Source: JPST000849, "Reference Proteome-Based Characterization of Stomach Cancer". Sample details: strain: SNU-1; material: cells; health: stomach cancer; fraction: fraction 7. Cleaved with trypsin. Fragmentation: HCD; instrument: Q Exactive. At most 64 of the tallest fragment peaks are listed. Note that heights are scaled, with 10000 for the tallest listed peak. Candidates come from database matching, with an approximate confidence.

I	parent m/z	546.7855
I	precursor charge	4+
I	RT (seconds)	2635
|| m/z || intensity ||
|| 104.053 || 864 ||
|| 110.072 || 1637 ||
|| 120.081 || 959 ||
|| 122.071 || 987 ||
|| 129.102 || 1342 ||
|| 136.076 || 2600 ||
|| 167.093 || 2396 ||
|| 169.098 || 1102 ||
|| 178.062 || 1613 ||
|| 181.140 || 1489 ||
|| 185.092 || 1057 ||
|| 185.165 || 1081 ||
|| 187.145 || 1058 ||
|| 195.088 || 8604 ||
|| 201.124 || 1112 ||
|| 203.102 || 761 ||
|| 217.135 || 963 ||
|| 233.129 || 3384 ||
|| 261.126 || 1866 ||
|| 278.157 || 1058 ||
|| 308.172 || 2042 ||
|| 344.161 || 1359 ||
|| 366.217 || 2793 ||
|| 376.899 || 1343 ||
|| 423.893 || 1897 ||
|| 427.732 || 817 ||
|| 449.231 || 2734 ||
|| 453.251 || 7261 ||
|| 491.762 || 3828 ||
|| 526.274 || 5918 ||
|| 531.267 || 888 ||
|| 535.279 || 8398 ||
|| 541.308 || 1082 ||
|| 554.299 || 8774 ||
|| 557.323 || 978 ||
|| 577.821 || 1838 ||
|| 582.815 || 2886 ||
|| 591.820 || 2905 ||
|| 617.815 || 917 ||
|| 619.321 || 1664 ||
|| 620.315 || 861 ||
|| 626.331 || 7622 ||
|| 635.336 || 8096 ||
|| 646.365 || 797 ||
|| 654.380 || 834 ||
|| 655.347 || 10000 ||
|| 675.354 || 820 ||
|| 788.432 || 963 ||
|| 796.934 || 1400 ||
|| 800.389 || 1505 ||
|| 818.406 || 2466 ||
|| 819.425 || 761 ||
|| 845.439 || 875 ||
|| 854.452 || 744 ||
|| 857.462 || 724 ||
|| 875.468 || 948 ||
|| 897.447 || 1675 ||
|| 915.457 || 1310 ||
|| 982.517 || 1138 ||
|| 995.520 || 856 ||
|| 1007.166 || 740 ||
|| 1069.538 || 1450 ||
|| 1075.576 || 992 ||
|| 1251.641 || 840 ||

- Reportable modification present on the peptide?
  Yes, modified as follows: a heavy SILAC label on R5 and a heavy SILAC label on R20.

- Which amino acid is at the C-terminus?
  Arginine, R.

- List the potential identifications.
  1. GHLSR[Label:13C(6)]PEAQSLSPYTTSANR[Label:13C(6)] | confident, 99%

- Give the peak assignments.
  y1 181.140, y3 366.217, y4 453.251, y5 554.299, y6 655.347, y7 818.406, y8 915.457, y17^3 626.331, y18^2 995.520, b2 195.088, b3 308.172, b5 557.323, b6 654.380, b8 854.452, b8^2 427.732, b9 982.517, b9^2 491.762, b10 1069.538, b10^2 535.279, b11^2 591.820, b12^2 635.336, b12^3 423.893, y2-NH3 278.157, y7-H2O 800.389, y8-H2O 897.447, y8-H2O^2 449.231, b10-H2O^2 526.274, b11-H2O^2 582.815, b12-H2O 1251.641, b13-NH3^2 675.354, a2 167.093, internal SP 185.092, internal LS 201.124, internal TT 203.102, internal PY-CO 233.129, internal PY 261.126, imm H 110.072, imm Y 136.076